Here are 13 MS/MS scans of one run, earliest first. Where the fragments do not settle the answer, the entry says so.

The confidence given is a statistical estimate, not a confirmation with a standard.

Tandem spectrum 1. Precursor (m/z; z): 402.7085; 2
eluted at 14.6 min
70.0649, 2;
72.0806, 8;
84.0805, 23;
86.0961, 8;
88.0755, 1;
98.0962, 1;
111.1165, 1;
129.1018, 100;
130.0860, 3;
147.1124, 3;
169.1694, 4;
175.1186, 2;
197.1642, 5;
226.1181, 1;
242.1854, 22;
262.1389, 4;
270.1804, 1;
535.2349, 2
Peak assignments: 147.1124 [y1] | 262.1389 [y2] | 535.2349 [y5] | 270.1804 [b2] | 130.0860 [y1-NH3] | 129.1018 [a1] | 242.1854 [a2] | 72.0806 [imm(V)] | 84.0805 [imm(K-NH3)] | 86.0961 [imm(L/I)]
Proposed peptides:
1. (cam)-VLSGEDK | doubtful

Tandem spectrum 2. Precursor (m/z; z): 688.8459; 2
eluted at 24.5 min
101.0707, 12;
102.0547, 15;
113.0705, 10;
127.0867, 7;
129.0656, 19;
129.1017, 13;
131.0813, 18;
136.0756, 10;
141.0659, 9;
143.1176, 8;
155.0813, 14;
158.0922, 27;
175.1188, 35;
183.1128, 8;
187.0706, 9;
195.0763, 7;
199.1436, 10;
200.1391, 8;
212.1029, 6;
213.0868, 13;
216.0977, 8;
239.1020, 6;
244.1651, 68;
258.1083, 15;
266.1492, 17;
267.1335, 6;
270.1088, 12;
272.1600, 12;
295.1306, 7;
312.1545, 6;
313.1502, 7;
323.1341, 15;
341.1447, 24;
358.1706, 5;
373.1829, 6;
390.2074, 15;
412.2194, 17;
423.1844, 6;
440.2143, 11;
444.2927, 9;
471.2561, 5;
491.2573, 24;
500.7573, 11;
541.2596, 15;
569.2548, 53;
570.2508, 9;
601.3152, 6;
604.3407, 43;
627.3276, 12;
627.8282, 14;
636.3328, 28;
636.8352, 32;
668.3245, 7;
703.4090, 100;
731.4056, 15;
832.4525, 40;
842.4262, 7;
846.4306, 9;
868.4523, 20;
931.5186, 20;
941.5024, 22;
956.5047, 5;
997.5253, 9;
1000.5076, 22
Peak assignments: 175.1188 [y1] | 390.2074 [y3] | 491.2573 [y4] | 604.3407 [y5] | 703.4090 [y6] | 832.4525 [y7] | 931.5186 [y8] | 129.0656 [b2] | 258.1083 [b3] | 158.0922 [y1-NH3] | 373.1829 [y3-NH3] | 101.0707 [a2] | 102.0547 [imm(E)]
Proposed peptides:
1. AGEM(cam)VEVLTSQR | leaning

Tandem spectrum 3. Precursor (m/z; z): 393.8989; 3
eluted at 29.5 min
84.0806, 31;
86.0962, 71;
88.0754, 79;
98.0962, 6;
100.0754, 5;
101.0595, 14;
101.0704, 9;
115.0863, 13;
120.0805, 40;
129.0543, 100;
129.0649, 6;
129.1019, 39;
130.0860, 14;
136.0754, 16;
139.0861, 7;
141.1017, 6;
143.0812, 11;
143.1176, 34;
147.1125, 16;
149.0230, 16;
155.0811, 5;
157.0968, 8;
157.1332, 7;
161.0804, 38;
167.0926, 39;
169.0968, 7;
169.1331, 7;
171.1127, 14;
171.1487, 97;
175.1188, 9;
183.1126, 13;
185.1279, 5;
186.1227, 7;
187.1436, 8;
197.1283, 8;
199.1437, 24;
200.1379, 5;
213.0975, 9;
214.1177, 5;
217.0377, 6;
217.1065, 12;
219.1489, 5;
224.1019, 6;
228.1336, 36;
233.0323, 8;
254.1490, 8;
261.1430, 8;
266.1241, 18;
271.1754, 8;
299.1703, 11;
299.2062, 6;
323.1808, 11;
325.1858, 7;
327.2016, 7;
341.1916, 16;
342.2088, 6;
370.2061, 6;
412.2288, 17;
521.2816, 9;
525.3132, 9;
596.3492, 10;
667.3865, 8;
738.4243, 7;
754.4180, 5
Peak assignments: none
Proposed peptides: no peptide assigned

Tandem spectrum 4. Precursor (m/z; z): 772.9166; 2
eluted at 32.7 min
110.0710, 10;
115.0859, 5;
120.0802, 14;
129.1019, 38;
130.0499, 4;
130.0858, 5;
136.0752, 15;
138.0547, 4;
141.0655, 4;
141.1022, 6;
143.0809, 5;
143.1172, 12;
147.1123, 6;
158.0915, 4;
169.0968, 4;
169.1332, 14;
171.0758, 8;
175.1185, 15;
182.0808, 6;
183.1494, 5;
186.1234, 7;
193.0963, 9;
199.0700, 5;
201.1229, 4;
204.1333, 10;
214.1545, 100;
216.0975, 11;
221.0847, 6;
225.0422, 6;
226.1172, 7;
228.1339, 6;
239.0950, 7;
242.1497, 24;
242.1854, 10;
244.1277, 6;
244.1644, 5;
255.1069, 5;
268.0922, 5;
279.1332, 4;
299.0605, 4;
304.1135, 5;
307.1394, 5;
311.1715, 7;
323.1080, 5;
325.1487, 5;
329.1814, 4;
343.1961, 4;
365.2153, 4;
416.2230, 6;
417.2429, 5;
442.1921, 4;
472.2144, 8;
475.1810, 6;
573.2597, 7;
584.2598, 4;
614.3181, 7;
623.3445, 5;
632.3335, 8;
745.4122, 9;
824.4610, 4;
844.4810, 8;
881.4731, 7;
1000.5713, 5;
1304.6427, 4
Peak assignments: 147.1123 [y1] | 204.1333 [y2] | 417.2429 [y4] | 632.3335 [y6] | 745.4122 [y7] | 844.4810 [y8] | 1000.5713 [y10] | 242.1497 [b2] | 329.1814 [b3] | 129.1019 [y1-H2O] | 130.0858 [y1-NH3] | 186.1234 [y2-H2O] | 614.3181 [y6-H2O] | 311.1715 [b3-H2O] | 584.2598 [b6-H2O] | 214.1545 [a2] | 226.1172 [SGV-H2O internal] | 244.1277 [SGV internal] | 304.1135 [SES internal] | 343.1961 [SGVV internal]
Proposed peptides:
1. (cam)-AISESGVVINTNVGK | leaning

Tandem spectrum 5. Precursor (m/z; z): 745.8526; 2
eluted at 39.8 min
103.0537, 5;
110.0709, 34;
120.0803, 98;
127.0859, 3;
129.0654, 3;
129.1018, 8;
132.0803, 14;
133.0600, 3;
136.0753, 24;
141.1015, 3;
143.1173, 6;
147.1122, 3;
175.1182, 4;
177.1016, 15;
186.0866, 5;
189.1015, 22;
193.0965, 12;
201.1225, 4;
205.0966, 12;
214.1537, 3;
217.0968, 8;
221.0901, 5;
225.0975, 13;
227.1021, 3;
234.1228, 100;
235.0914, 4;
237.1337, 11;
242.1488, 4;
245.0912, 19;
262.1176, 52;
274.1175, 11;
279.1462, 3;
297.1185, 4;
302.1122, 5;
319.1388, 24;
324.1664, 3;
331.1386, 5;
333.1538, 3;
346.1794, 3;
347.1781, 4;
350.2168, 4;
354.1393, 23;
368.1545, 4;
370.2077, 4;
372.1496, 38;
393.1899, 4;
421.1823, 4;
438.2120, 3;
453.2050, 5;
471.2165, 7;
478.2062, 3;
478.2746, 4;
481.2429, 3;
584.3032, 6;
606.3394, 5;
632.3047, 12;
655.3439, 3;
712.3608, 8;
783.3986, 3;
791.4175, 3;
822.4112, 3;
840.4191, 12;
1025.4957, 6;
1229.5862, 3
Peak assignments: 235.0914 [y2] | 372.1496 [y3] | 471.2165 [y4] | 584.3032 [y5] | 655.3439 [y6] | 712.3608 [y7] | 783.3986 [y8] | 840.4191 [y9] | 1025.4957 [y11] | 1229.5862 [y13] | 262.1176 [b2] | 319.1388 [b3] | 354.1393 [y3-H2O] | 453.2050 [y4-H2O] | 822.4112 [y9-H2O] | 234.1228 [a2] | 129.0654 [GA internal] | 177.1016 [FG-CO internal] | 186.0866 [GQ internal] | 205.0966 [FG internal] | 225.0975 [HS internal] | 237.1337 [VH internal] | 242.1488 [GAL internal] | 324.1664 [VHS internal] | 333.1538 [FGQ internal] | 350.2168 [LVH internal] | 110.0709 [imm(H)] | 120.0803 [imm(F)]
Proposed peptides:
1. (cam)-GFGFGQGAGALVHSE | leaning

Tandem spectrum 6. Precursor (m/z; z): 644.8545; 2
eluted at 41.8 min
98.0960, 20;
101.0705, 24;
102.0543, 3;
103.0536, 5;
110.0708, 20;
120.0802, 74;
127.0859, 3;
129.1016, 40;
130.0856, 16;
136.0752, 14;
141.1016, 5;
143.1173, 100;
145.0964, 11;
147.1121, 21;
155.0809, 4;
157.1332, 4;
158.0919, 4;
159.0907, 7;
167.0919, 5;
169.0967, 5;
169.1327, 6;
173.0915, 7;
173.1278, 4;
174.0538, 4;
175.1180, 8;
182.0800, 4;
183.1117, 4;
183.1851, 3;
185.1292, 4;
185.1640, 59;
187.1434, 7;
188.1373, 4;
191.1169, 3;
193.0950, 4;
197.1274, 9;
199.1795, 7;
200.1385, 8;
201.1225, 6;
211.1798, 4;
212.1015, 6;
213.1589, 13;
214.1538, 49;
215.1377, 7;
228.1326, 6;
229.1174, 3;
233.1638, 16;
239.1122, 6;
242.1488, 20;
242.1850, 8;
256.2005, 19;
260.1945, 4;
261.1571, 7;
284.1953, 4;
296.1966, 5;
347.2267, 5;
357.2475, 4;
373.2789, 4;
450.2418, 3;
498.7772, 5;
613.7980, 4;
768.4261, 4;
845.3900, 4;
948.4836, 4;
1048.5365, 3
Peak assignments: none
Proposed peptides: not identified

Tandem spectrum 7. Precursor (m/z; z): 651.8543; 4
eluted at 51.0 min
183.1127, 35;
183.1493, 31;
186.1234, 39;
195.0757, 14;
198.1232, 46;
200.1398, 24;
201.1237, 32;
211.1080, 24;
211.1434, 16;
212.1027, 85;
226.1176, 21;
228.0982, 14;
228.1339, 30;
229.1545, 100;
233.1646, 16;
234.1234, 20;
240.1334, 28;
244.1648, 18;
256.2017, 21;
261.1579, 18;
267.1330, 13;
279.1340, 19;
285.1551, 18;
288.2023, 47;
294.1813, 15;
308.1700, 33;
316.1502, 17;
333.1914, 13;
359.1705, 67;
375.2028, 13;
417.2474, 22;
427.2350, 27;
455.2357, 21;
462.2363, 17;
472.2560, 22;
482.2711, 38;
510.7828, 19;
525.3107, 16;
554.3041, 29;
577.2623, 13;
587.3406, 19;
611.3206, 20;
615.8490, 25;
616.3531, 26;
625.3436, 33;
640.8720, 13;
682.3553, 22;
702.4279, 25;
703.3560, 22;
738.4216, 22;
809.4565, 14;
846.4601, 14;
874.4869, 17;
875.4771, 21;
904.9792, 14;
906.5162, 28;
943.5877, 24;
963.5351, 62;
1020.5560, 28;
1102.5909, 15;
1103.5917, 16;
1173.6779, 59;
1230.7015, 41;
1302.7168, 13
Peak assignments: 288.2023 [y2] | 417.2474 [y3] | 554.3041 [y4] | 625.3436 [y5] | 738.4216 [y6] | 809.4565 [y7] | 906.5162 [y8] | 963.5351 [y9] | 482.2711 [y9^2] | 1173.6779 [y11] | 587.3406 [y11^2] | 1302.7168 [y12] | 875.4771 [y16^2] | 285.1551 [b2] | 1103.5917 [y20-NH3^2] | 226.1176 [GPA internal] | 333.1914 [FGK internal] | 359.1705 [PNF internal] | 375.2028 [NFL internal] | 462.2363 [FGKE internal] | 472.2560 [PNFL internal]
Proposed peptides:
1. (cam)-LNPNFLVDFGKEPLGPALAHELR | doubtful
2. LNPNFLVDFGK(cam)EPLGPALAHELR | doubtful
3. LNPNFLVDFGKE(cam)PLGPALAHELR | doubtful

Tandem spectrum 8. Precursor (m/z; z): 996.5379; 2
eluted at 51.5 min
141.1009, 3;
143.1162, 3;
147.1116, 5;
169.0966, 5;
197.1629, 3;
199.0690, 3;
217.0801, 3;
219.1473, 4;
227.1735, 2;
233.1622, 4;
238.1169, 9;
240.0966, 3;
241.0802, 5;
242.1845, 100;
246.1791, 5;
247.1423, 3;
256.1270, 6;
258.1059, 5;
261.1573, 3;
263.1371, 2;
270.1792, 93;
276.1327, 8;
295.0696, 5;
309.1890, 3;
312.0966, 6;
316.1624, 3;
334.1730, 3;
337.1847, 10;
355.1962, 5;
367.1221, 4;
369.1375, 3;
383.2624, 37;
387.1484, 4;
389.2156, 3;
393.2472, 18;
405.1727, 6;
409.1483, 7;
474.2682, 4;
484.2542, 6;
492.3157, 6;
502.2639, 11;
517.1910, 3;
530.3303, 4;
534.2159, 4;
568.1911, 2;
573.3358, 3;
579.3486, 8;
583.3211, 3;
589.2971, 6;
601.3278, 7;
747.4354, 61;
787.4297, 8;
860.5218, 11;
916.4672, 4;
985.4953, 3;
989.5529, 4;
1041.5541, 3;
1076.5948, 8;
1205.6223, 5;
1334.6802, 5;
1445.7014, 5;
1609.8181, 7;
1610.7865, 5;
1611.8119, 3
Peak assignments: 147.1116 [y1] | 246.1791 [y2] | 393.2472 [y3] | 492.3157 [y4] | 579.3486 [y5] | 747.4354 [y7] | 860.5218 [y8] | 989.5529 [y9] | 1076.5948 [y10] | 1205.6223 [y11] | 1334.6802 [y12] | 1609.8181 [y14] | 270.1792 [b2] | 383.2624 [b3] | 530.3303 [b4] | 787.4297 [b6] | 916.4672 [b7] | 1445.7014 [y13-NH3] | 985.4953 [b8-H2O] | 242.1845 [a2] | 141.1009 [PA-CO internal] | 169.0966 [PA internal] | 199.0690 [ES-H2O internal] | 217.0801 [ES internal] | 219.1473 [VF-CO internal] | 227.1735 [LI internal] | 233.1622 [IF-CO internal] | 238.1169 [PAS-H2O internal] | 240.0966 [QE-H2O internal] | 247.1423 [VF internal] | 256.1270 [PAS internal] | 258.1059 [QE internal] | 261.1573 [IF internal] | 276.1327 [FQ internal] | 316.1624 [SVF-H2O internal] | 334.1730 [SVF internal] | 355.1962 [PASV internal] | 369.1375 [QEE-H2O internal] | 387.1484 [QEE internal] | 389.2156 [IFQ internal] | 405.1727 [FQE internal] | 502.2639 [PASVF internal] | 534.2159 [FQEE internal] | 601.3278 [PASVFV internal]
Proposed peptides:
1. (cam)-VLIFQEESEIPASVFVK | leaning

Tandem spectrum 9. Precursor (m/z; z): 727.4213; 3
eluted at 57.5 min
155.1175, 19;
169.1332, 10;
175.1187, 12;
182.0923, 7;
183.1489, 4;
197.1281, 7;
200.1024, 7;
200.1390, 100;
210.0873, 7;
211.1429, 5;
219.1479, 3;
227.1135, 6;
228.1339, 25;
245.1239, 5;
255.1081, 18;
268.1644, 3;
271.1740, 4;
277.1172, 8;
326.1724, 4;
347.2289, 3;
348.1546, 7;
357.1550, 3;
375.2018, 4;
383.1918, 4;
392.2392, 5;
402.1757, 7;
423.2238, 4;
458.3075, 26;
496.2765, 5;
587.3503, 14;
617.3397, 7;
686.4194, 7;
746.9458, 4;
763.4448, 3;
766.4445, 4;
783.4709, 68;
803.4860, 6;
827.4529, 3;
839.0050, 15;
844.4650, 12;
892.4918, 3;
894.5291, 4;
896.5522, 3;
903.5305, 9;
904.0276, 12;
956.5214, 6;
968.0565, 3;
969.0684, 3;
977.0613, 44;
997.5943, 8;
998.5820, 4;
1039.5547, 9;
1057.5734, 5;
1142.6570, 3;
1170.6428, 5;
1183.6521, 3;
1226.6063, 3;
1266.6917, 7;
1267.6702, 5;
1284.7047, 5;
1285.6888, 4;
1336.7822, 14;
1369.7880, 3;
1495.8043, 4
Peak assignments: 175.1187 [y1] | 458.3075 [y4] | 587.3503 [y5] | 686.4194 [y6] | 783.4709 [y7] | 392.2392 [y7^2] | 896.5522 [y8] | 997.5943 [y9] | 1336.7822 [y12] | 746.9458 [y13^2] | 803.4860 [y14^2] | 839.0050 [y15^2] | 903.5305 [y16^2] | 977.0613 [y17^2] | 228.1339 [b2] | 375.2018 [b3] | 844.4650 [b7] | 1183.6521 [b10] | 271.1740 [y2-NH3] | 766.4445 [y7-NH3] | 894.5291 [y16-H2O^2] | 968.0565 [y17-H2O^2] | 1266.6917 [b11-H2O] | 1267.6702 [b11-NH3] | 200.1390 [a2] | 169.1332 [PV-CO internal] | 183.1489 [PL-CO internal] | 197.1281 [PV internal] | 211.1429 [PL internal] | 277.1172 [FE internal] | 326.1724 [PVE internal] | 348.1546 [FEA internal] | 383.1918 [PVEG internal] | 496.2765 [PVEGL internal] | 904.0276 [y16^2+i]
Proposed peptides:
1. (cam)-GIFEALRPLETLPVEGLIR | leaning

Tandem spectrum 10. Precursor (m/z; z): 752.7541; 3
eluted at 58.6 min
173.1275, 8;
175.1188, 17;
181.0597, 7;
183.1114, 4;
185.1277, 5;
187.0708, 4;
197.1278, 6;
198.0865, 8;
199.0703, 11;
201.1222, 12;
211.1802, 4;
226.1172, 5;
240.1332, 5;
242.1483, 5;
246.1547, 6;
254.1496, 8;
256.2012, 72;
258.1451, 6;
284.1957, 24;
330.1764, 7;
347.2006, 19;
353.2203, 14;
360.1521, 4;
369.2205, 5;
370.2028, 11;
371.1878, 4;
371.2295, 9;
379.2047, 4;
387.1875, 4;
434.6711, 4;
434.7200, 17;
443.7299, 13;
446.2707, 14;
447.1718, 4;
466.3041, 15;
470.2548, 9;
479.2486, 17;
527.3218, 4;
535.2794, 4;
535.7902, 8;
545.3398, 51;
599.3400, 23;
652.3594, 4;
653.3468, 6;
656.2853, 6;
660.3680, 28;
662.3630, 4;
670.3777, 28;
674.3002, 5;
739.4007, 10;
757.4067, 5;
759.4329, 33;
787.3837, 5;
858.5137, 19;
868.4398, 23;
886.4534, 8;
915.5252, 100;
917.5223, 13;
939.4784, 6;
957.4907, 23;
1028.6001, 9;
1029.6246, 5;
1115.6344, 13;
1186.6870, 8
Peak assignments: 175.1188 [y1] | 246.1547 [y2] | 347.2006 [y3] | 446.2707 [y4] | 545.3398 [y5] | 660.3680 [y6] | 759.4329 [y7] | 858.5137 [y8] | 915.5252 [y9] | 1028.6001 [y10] | 1115.6344 [y11] | 1186.6870 [y12] | 284.1957 [b2] | 371.2295 [b3] | 599.3400 [b5] | 670.3777 [b6] | 757.4067 [b7] | 886.4534 [b8] | 957.4907 [b9] | 330.1764 [y3-NH3] | 527.3218 [y5-H2O] | 353.2203 [b3-H2O] | 466.3041 [b4-H2O] | 652.3594 [b6-H2O] | 739.4007 [b7-H2O] | 868.4398 [b8-H2O] | 939.4784 [b9-H2O] | 256.2012 [a2] | 173.1275 [IS-CO internal] | 183.1114 [IS-H2O internal] | 185.1277 [AL internal] | 187.0708 [DA internal] | 201.1222 [IS internal] | 240.1332 [SLG-H2O internal] | 258.1451 [SLG internal] | 387.1875 [SLDA internal]
Proposed peptides:
1. (cam)-IISLDASEALASLGVVDVVTAR | leaning

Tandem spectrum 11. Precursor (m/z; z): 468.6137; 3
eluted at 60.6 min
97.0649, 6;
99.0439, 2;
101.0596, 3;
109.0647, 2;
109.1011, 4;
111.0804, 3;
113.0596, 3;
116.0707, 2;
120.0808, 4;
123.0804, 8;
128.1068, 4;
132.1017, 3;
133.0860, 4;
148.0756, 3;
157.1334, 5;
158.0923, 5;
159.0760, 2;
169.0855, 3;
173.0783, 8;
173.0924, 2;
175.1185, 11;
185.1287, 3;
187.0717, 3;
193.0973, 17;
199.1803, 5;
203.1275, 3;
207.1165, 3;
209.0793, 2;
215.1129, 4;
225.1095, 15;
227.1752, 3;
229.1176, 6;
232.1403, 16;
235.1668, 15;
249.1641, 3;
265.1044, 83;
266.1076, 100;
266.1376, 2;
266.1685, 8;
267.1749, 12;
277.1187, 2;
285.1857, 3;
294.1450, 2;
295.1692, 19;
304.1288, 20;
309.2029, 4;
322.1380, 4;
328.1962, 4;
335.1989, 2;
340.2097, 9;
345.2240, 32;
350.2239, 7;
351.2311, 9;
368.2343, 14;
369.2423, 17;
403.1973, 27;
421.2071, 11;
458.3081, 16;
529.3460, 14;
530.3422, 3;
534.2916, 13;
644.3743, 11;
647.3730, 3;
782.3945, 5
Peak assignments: 175.1185 [y1] | 232.1403 [y2] | 345.2240 [y3] | 458.3081 [y4] | 529.3460 [y5] | 644.3743 [y6] | 322.1380 [b2] | 421.2071 [b3] | 534.2916 [b4] | 647.3730 [b5] | 158.0923 [y1-NH3] | 215.1129 [y2-NH3] | 328.1962 [y3-NH3] | 304.1288 [b2-H2O] | 403.1973 [b3-H2O] | 193.0973 [a1] | 294.1450 [a2]
Proposed peptides:
1. (cam)-YTVLLLDALLGR | leaning

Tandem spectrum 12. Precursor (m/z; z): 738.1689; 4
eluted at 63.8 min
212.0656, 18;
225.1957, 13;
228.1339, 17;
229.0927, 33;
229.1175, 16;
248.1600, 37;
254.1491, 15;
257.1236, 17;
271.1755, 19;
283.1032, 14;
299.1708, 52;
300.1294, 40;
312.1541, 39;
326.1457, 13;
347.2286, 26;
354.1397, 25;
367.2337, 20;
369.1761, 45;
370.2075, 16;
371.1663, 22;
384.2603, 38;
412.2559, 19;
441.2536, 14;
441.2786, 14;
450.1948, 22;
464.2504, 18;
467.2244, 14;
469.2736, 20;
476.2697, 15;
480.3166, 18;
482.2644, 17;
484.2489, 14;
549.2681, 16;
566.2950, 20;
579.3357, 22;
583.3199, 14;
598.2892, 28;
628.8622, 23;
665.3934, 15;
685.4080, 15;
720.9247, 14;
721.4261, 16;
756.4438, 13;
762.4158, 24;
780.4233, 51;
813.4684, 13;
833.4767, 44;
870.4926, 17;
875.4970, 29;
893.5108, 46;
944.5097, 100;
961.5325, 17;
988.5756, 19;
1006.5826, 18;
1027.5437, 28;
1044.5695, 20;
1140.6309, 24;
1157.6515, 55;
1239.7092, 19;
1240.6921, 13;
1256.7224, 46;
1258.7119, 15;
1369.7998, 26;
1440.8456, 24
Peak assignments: none
Proposed peptides: no confident match

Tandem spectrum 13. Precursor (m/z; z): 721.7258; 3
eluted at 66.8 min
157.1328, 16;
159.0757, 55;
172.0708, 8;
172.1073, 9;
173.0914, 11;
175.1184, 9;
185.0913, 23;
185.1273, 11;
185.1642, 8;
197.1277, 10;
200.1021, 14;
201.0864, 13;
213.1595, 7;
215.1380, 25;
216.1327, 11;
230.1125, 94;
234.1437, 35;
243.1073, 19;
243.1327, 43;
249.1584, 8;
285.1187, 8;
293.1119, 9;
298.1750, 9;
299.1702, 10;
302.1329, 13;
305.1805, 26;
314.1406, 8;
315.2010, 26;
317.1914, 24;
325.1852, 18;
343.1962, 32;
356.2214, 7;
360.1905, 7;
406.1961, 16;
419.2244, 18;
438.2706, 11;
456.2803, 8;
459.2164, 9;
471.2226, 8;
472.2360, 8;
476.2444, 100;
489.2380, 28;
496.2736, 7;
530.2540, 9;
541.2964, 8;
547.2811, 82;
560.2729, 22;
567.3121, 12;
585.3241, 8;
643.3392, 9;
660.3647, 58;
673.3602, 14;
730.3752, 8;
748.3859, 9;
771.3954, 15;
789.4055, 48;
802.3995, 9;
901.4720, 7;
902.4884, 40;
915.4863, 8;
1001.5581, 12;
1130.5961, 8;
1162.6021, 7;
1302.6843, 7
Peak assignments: none
Proposed peptides: no confident match

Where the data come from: Runs compare knockout and wild-type samples across two acquisition batches. The later batch pairs liver and lung samples from individual knockout and wild-type animals; the earlier batch splits samples into H and L groups. Conditions of this sample: genotype: wild type. Digestion enzyme: trypsin. Fragmented by HCD.